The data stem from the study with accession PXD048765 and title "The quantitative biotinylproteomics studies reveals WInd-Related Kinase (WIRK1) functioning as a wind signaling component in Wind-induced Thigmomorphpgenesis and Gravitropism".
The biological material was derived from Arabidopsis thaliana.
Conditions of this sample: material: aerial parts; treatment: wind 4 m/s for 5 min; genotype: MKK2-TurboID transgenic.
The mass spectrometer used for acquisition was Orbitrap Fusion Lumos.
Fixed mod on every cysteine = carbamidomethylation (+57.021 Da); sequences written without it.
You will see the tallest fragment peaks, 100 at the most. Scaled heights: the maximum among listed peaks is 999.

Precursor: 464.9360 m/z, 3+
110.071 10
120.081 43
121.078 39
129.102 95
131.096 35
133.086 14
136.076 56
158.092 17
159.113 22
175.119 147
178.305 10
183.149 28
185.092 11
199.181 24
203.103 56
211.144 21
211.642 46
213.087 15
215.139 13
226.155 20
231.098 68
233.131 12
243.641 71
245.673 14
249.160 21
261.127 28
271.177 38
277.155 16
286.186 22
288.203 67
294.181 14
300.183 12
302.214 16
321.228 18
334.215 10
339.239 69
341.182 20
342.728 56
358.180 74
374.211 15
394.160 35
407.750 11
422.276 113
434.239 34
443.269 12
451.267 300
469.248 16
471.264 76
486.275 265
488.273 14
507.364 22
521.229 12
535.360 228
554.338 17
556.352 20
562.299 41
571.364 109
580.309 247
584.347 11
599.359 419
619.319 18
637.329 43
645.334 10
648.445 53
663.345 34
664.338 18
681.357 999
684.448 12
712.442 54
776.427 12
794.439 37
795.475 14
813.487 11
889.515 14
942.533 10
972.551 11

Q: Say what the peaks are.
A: {"136.076": "immonium Y", "158.092": "y1-NH3", "175.119": "y1", "183.149": "internal-PL-CO", "203.103": "internal-TE-CO", "211.144": "internal-PL", "213.087": "internal-TE-H2O", "215.139": "internal-IT", "226.155": "b2", "231.098": "internal-TE", "233.131": "internal-LM[Oxidation]-CO", "243.641": "b4++", "249.160": "internal-YL-CO", "261.127": "internal-LM[Oxidation]", "271.177": "y2-NH3", "277.155": "internal-YL", "288.203": "y2", "300.183": "b5++", "321.228": "b3-H2O", "339.239": "b3", "341.182": "y5++", "358.180": "internal-PLM[Oxidation]", "374.211": "internal-LM[Oxidation]L", "394.160": "internal-TEY", "422.276": "b4-CH4SO", "434.239": "y3-NH3", "451.267": "y3", "469.248": "b4-NH3", "471.264": "internal-PLM[Oxidation]L", "486.275": "b4", "535.360": "b5-CH4SO", "562.299": "y4-H2O", "571.364": "a5", "580.309": "y4", "584.347": "internal-PLM[Oxidation]LI", "599.359": "b5", "648.445": "b6-CH4SO", "663.345": "y5-H2O", "664.338": "y5-H2O iso1", "681.357": "y5", "684.448": "a6", "712.442": "b6", "776.427": "y6-H2O", "794.439": "y6", "795.475": "b7-H2O", "813.487": "b7", "889.515": "y7-H2O", "942.533": "b8"}

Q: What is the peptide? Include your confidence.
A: KPLM[Oxidation]LITEYLR - confident

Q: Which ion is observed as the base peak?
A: At m/z 681.357: y5, corresponding to the last 5 residues (TEYLR), charge 1+.

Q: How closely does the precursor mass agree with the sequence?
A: Theory gives m/z 464.9355; the error is then +1.1 ppm.